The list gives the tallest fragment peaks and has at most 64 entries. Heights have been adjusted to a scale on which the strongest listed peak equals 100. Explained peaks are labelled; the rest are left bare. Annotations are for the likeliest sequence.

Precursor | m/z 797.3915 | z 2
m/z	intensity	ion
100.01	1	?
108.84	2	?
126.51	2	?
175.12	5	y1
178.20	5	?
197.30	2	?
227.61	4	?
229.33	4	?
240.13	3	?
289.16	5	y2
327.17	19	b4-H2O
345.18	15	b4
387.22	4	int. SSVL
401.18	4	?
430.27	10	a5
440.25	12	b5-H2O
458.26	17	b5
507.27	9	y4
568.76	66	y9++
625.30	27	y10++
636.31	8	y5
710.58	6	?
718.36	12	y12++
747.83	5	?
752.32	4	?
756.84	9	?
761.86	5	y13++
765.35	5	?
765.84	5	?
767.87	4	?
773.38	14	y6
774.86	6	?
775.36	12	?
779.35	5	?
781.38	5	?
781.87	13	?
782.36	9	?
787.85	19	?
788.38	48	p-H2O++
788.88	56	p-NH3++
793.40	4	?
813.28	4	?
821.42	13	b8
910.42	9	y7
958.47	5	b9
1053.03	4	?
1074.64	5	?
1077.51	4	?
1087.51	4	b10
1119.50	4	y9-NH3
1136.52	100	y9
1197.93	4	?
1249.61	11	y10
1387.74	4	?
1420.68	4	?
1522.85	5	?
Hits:
- ASSVLPEHHEAFNR	99%
Calculated monoisotopic mass: 1592.7696 Da; Explained intensity: 74%; Precursor neutral mass: 1592.768 Da; Order not shown by the fragments: S3-V4, P6-E7, A11-F12

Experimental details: Sample details: run type: standard. Precursor fragmentation: HCD. The peptides are synthetic standards.